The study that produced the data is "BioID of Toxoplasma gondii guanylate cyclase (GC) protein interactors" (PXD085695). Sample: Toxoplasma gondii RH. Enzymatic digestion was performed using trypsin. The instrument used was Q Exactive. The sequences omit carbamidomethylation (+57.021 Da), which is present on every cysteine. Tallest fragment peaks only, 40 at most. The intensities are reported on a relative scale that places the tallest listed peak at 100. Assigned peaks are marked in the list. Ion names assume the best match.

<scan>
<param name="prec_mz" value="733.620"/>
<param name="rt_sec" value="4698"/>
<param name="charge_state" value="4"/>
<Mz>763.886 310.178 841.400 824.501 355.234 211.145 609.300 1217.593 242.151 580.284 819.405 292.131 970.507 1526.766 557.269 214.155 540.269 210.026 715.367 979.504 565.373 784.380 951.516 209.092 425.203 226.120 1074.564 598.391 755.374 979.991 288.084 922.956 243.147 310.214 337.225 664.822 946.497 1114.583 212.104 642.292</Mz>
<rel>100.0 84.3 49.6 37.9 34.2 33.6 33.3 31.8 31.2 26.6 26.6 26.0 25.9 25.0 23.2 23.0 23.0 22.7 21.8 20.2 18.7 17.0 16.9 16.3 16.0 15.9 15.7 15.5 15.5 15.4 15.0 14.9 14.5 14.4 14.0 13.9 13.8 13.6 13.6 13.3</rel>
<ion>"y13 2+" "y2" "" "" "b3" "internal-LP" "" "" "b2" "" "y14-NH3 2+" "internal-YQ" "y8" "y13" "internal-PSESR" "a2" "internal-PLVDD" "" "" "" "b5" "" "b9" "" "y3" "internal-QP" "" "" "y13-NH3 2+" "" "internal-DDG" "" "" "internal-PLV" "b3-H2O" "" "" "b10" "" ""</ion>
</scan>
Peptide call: QLLPLVDDGYYQPSESRPPTHLDYK (confidence 90%)
Modified residues: none
Elemental formula: C133H199N33O42
Monoisotopic mass: 2930.4450 Da
Bonds covered: 9 of 24
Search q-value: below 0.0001